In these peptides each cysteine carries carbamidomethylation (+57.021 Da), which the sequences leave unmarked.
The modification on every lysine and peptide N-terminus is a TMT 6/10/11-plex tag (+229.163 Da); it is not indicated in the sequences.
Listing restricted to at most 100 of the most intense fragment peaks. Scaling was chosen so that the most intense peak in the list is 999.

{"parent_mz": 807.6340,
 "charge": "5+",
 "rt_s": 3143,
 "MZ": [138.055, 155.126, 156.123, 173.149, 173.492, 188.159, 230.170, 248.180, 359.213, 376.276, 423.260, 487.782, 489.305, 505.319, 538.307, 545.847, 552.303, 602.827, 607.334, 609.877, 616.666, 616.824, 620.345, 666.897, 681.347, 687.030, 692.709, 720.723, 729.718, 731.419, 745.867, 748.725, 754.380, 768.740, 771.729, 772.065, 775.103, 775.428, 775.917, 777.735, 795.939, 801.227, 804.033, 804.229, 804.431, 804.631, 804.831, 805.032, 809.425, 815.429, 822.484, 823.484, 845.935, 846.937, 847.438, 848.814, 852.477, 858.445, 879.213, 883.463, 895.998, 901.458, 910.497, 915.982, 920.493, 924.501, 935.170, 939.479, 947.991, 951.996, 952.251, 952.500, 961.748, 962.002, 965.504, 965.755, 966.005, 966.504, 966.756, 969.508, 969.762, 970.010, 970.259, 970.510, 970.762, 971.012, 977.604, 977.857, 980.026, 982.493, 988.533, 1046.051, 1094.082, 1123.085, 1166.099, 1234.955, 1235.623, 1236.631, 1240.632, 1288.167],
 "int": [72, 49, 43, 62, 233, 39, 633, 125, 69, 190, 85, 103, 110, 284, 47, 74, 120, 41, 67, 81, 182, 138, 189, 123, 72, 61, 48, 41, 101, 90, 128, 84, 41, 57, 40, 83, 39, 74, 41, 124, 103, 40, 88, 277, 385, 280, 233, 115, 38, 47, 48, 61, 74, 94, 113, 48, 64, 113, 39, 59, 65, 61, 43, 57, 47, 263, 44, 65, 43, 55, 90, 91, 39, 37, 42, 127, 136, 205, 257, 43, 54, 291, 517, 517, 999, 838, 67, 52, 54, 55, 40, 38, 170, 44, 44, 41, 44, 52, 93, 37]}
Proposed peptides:
- EKEEEEEEKPNQGSIEENQIKDEK - high, 99%
Modifications: only the fixed ones
Formula: C158[13C]20H290N37[15N]5O62
Theoretical neutral mass: 4033.1353 Da
Observed mass: 4033.134 Da
Peak annotations:
* 230.170 = cleaved tag
* 359.213 = b1
* 376.276 = y1
* 423.260 = b3++
* 487.782 = b4++
* 489.305 = y4++
* 505.319 = y2
* 545.847 = y5++
* 552.303 = b5++
* 609.877 = y6++
* 616.666 = b9+++
* 616.824 = b6++
* 620.345 = y3
* 666.897 = y7++
* 681.347 = b7++
* 687.030 = b11+++
* 729.718 = b12+++
* 731.419 = y8++
* 745.867 = b8++
* 748.725 = b13+++
* 777.735 = b14+++
* 795.939 = y9++
* 804.033 = precursor-H2O^5
* 804.229 = precursor-NH3^5
* 804.431 = precursor-NH3^5 M+1
* 804.631 = precursor-NH3^5 M+2
* 804.831 = precursor-NH3^5 M+3
* 815.429 = b15+++
* 848.814 = y16+++
* 852.477 = y10++
* 858.445 = b16+++
* 895.998 = y11++
* 901.458 = b17+++
* 915.982 = b9-NH3++
* 924.501 = b9++
* 939.479 = b18+++
* 977.604 = y4
* 977.857 = y19+++
* 980.026 = y13-NH3++
* 988.533 = y13++
* 1094.082 = b12++
* 1166.099 = b14++

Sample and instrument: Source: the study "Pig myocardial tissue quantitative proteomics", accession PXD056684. The sample is from Sus scrofa domesticus. The study asks how low cumulative doses of doxorubicin affect the myocardium of pigs with pre-existing left ventricular pressure overload from aortic banding. Sixteen pigs were split into control, doxorubicin, banding and banding plus doxorubicin groups, and the heart tissue was analysed by TMT10plex quantitative proteomics, with groups mixed within each multiplex run. Conditions of this sample: strain: Large White; material: myocardial tissue. The protease used was trypsin. Acquisition: HCD on Orbitrap Fusion.